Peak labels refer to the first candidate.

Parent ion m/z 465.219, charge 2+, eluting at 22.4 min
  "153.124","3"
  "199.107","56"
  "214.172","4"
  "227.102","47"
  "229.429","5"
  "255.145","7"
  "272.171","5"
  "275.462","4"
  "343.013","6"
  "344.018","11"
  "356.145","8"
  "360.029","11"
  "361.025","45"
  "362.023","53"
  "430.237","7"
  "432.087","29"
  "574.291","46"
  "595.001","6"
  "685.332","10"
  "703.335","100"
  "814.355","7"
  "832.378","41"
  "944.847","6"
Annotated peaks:
* 272.17 = y2
* 430.24 = y4
* 574.29 = y6
* 703.34 = y7
* 832.38 = y8
* 227.10 = b2
* 356.15 = b3
* 255.15 = y2-NH3
* 199.11 = a2
Proposed peptides: {"PEEGSSAPR": "99%"}
Elemental formula: C37H60N12O16; Source protein: Centrosomal AT-AC splicing factor (CENATAC, Q86UT8); Protein positions: 178-186; Stretches of unproven order: G4-S5, S6-A7, P8-R9

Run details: Organism: Homo sapiens. The spectra were recorded with HCD fragmentation.